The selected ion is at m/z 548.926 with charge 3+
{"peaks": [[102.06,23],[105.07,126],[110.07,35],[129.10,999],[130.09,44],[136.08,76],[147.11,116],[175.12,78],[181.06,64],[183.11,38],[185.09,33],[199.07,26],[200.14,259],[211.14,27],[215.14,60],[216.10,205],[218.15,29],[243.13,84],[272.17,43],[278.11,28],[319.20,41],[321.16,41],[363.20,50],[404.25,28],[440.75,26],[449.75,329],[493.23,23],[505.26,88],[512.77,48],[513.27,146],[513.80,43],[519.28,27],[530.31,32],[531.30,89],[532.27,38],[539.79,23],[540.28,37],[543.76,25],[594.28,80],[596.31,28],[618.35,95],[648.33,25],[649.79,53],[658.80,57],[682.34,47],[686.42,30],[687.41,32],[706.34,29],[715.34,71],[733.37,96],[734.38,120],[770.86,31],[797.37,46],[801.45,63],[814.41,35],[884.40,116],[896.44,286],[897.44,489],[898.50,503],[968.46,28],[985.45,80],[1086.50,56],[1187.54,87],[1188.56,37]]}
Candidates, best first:
  SQIETTTSDYDKEK - confident
Modified residues: none
Explained intensity: 38%
Bonds covered: 11 of 13
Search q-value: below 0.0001
Organism: Cellulophaga lytica
Precursor neutral mass: 1643.756 Da
Peak labels: imm(E) at 102.06 | y1-H2O at 129.10 | y1-NH3 at 130.09 | imm(Y) at 136.08 | y1 at 147.11 | b2-NH3 at 199.07 | b2 at 216.10 | y3 at 404.25 | y8²⁺ at 493.23 | y4 at 519.28 | y9²⁺ at 543.76 | y10²⁺ at 594.28 | y11-H2O²⁺ at 649.79 | y11²⁺ at 658.80 | y5 at 682.34 | y12-H2O²⁺ at 706.34 | y12²⁺ at 715.34 | y13-NH3²⁺ at 770.86 | y6 at 797.37 | y7 at 884.40 | y8 at 985.45 | y9 at 1086.50 | y10 at 1187.54
Looks chimeric with: AKYDIGETAK/2 at m/z 548.29, with b2 at 200.14 | y2 at 218.15 | y3 at 319.20 | b3 at 363.20 | y5 at 505.26 | y6 at 618.35 | b6 at 648.33 | y7 at 733.37 | y8 at 896.44

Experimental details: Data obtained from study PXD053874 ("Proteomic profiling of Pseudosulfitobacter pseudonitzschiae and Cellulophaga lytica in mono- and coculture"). Species in the dataset: Cellulophaga lytica and Pseudosulfitobacter pseudonitzschiae. The protease used was trypsin. Fragment spectra were generated by HCD and measured on Orbitrap Exploris 480.